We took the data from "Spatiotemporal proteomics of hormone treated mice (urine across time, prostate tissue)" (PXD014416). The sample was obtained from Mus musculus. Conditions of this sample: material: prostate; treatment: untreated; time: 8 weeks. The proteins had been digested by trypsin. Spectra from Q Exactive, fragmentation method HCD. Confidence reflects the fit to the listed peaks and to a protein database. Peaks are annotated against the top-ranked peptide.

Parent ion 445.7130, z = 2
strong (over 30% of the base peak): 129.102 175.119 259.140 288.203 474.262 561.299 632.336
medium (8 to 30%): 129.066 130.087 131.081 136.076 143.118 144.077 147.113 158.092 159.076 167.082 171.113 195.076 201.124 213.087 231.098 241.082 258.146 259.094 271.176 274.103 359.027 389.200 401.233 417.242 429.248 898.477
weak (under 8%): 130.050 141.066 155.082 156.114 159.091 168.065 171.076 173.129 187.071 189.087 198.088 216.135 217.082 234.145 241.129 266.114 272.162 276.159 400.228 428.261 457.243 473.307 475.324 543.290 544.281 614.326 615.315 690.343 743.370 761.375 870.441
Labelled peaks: {"175.119": "y1 +R", "288.203": "y2 +L", "417.242": "y3 +E", "474.262": "y4 +G", "561.299": "y5 +S", "632.336": "y6 +A", "761.375": "y7 +E", "259.094": "b2 +EE", "158.092": "y1-17", "271.176": "y2-17", "457.243": "y4-17", "543.290": "y5-18", "544.281": "y5-17", "614.326": "y6-18", "615.315": "y6-17", "743.370": "y7-18", "241.082": "b2-18", "231.098": "a2", "131.081": "internal AS-28", "141.066": "internal AS-18", "159.076": "internal AS", "187.071": "internal GE", "274.103": "internal SGE"}
Call: EEASGELR
Confidence in the match: very strong, 99%
Modified residues: none | Molecular formula: C35H59N11O16 | Share of listed intensity explained: 56% | Cleavages seen: 7 of 7 | From protein: Synemin (Synm, Q70IV5) | Position in protein: 910-917 | Protein's organism: Mus musculus